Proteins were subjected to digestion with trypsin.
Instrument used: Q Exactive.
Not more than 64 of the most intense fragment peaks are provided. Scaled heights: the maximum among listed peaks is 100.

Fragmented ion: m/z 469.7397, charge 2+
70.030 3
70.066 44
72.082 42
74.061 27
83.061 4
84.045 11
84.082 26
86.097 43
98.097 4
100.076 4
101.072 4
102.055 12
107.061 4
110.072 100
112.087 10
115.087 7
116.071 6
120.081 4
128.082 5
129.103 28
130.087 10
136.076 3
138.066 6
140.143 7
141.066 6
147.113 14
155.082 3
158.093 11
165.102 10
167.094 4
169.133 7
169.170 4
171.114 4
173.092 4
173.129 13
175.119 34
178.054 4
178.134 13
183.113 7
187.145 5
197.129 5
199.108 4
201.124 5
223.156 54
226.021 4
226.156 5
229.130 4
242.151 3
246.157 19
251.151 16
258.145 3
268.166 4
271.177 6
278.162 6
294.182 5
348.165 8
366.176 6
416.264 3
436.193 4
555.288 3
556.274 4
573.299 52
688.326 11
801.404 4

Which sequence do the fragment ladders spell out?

The uncharged mass of the precursor at m/z 469.7397 (2+) is 937.465 Da.

Stepping through the y ions from the C-terminus, beginning from water plus a proton (19.018):
y1 175.119: +156.101 = R
y2 246.157: +71.038 = A
y? 573.299: +327.142 = a stretch of undetermined residues
y? 688.326: +115.027 = D
y? 801.404: +113.078 = L/I
Final y -> MH+: 137.07 = H

b series, N-terminal end first, starting from the mass of a proton (1.007):
b2 251.151: +250.144 = maybe H + L/I; order not shown
b3 366.176: +115.025 = D

Partial sequence: HLD[327.142]AR. Mass does not tell L from I, so L stands for either.

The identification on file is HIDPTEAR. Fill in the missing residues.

327.142 = PTE (calculated 327.143)
Its calculated mass is 937.462 Da, and the precursor gives 937.465.

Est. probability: 0.99
Peak assignments:
70.066,Imm-P
74.061,Imm-T
84.045,Imm-E-H2O
86.097,Imm-L/I
102.055,Imm-E
110.072,Imm-H
112.087,Imm-R-NH3
158.093,y1-NH3
171.114,int PT-CO
175.119,y1
199.108,int PT
223.156,a2
229.130,y2-NH3
246.157,y2
251.151,b2
348.165,b3-H2O
366.176,b3
555.288,y5-H2O
556.274,y5-NH3
573.299,y5
688.326,y6
801.404,y7